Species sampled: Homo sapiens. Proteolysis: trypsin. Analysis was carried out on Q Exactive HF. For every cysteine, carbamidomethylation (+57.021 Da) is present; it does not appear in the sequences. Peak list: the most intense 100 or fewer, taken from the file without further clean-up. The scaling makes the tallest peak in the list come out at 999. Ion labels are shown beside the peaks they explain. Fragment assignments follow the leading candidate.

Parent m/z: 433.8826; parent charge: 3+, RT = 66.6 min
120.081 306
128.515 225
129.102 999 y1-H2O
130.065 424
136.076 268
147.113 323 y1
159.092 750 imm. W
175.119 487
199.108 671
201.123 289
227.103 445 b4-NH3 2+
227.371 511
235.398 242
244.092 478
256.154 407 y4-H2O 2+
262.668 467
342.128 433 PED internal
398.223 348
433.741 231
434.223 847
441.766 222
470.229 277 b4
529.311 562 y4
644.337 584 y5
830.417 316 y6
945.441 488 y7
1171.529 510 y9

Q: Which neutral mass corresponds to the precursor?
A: Using (m/z − 1.00728) × 3, the mass is 1298.626 Da.

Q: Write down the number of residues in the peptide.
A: Length: 10 residues.

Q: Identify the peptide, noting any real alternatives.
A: KPEDWDERPK (99%)

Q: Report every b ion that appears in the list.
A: b4.

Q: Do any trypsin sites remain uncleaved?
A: Missed sites: 0.

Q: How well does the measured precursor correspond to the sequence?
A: Calculation gives m/z 433.8824, hence an error of +0.4 ppm.

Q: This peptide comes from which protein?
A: Calnexin (CANX, P27824), residues 283 to 292.